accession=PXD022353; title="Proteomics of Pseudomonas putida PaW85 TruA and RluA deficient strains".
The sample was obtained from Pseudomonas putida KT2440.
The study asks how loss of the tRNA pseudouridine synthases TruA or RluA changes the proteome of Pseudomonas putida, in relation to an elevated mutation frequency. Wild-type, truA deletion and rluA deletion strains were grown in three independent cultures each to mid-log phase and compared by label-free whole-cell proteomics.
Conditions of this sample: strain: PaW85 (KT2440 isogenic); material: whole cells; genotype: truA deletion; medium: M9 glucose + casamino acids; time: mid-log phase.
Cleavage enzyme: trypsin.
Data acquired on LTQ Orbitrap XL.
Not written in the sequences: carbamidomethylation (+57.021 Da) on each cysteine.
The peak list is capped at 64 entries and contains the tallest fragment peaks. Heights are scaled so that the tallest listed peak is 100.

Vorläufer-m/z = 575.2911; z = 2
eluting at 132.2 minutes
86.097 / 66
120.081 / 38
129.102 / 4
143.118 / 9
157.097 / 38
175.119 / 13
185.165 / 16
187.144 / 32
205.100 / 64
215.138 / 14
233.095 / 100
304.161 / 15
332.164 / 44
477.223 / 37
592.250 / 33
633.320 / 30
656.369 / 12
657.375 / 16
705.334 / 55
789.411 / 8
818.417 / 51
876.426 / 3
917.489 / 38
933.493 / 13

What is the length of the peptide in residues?
11 amino acid residues.

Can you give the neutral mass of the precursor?
1148.568 Da, calculated as (m/z − 1.00728) × 2.

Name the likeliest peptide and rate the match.
  TMVILDGGMGR (0.99)

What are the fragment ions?
* 86.10 = imm L/I
* 175.12 = y1
* 205.10 = a2
* 233.10 = b2
* 332.16 = b3
* 477.22 = y5
* 592.25 = y6
* 705.33 = y7
* 818.42 = y8
* 917.49 = y9

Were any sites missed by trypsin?
None.

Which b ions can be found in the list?
b2 and b3.

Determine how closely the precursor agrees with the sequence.
The m/z calculates to 575.2914, so the error is -0.5 ppm.